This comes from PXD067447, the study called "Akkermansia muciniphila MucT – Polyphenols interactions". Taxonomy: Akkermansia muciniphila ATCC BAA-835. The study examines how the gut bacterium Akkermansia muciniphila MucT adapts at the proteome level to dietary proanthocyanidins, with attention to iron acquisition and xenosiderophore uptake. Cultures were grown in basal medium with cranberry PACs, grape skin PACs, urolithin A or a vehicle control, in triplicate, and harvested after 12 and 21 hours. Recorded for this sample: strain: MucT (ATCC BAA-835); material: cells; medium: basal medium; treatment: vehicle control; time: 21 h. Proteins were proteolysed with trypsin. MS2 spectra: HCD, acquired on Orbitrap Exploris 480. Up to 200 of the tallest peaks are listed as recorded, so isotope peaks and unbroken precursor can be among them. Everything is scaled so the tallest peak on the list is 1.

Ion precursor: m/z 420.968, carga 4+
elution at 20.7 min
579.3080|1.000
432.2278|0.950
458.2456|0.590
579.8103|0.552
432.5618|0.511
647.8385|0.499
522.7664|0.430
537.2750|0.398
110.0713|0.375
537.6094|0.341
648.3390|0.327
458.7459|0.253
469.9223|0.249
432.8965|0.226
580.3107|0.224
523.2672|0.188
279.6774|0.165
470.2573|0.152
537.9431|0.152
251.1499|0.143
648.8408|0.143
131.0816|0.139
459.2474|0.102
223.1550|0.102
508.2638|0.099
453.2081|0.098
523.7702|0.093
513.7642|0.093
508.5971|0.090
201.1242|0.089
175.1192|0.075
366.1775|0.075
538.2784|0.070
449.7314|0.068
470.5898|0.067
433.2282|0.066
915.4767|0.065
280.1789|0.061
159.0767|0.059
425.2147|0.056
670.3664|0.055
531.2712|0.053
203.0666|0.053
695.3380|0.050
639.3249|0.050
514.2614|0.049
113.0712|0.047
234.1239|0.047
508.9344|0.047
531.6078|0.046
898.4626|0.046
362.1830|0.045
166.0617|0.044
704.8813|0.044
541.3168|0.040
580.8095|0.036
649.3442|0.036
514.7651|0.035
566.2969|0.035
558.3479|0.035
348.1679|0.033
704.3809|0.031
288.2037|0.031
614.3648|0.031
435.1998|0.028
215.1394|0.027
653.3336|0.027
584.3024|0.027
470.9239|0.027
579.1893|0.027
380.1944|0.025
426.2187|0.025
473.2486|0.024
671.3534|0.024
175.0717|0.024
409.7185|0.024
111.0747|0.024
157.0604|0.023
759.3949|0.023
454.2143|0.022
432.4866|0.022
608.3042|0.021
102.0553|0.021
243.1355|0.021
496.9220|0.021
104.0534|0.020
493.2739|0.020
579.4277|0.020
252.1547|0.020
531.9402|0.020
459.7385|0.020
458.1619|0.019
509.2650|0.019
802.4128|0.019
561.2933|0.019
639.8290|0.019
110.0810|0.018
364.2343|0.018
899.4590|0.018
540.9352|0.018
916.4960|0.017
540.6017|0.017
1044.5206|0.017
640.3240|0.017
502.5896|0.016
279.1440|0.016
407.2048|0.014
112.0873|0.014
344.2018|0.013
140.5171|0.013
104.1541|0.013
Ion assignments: y1 +R = 175.1192 | y2 +L = 288.2037 | y4 +NR = 558.3479 | y4++ = 279.6774 | y5++ +E = 344.2018 | y6++ +M = 409.7185 | y7 +P = 915.4767 | y7++ = 458.2456 | y8 +E = 1044.5206 | y8++ = 522.7664 | y9++ +I = 579.3080 | y10++ +H = 647.8385 | y10+++ = 432.2278 | y11++ +I = 704.3809 | y11+++ = 469.9223 | y12+++ +D = 508.2638 | y13+++ +S = 537.2750 | b2 +AS = 159.0767 | y4-NH3 = 541.3168 | y5-NH3 = 670.3664 | y7-NH3 = 898.4626 | y7-NH3++ = 449.7314 | y8-H2O++ = 513.7642 | y10-NH3++ = 639.3249 | a2 = 131.0816 | internal SD-CO = 175.0717 | internal SD = 203.0666 | internal IE-CO = 215.1394 | internal IH-CO = 223.1550 | internal IE = 243.1355 | internal IH = 251.1499 | internal HIE-H2O = 362.1830 | internal IHI = 364.2343 | internal DIH = 366.1775 | internal HIE = 380.1944 | internal SDIH = 453.2081 | internal IHIE = 493.2739 | Imm-E = 102.0553 | Imm-M = 104.0534 | Imm-H = 110.0713 | Imm-R-NH3 = 112.0873 | Imm-H M+1 = 111.0747 | internal IH M+1 = 252.1547 | y4++ M+1 = 280.1789 | y10+++ M+1 = 432.5618 | y10+++ M+2 = 432.8965 | y10+++ M+3 = 433.2282 | internal SDIH M+1 = 454.2143 | y7++ M+1 = 458.7459 | y7++ M+2 = 459.2474 | y11+++ M+1 = 470.2573 | y11+++ M+2 = 470.5898 | y11+++ M+3 = 470.9239 | y12+++ M+1 = 508.5971 | y12+++ M+2 = 508.9344 | y12+++ M+3 = 509.2650 | y8-H2O++ M+1 = 514.2614 | y8-H2O++ M+2 = 514.7651 | y8++ M+1 = 523.2672 | y8++ M+2 = 523.7702 | y13+++ M+1 = 537.6094 | y13+++ M+2 = 537.9431 | y13+++ M+3 = 538.2784 | y9++ M+1 = 579.8103 | y9++ M+2 = 580.3107 | y9++ M+3 = 580.8095 | y10-NH3++ M+1 = 639.8290 | y10++ M+1 = 648.3390 | y10++ M+2 = 648.8408 | y10++ M+3 = 649.3442 | y11++ M+1 = 704.8813 | y7-NH3 M+1 = 899.4590
Assignment: ASDIHIEPMENRLR
Match confidence: firm, 99%
Mods: none; Explained intensity: 90%; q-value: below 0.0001; Protein match: Type II secretion system protein E (Amuc_1586, B2ULL9); Residues: 176-189; Residues the ladder does not order: N11-R12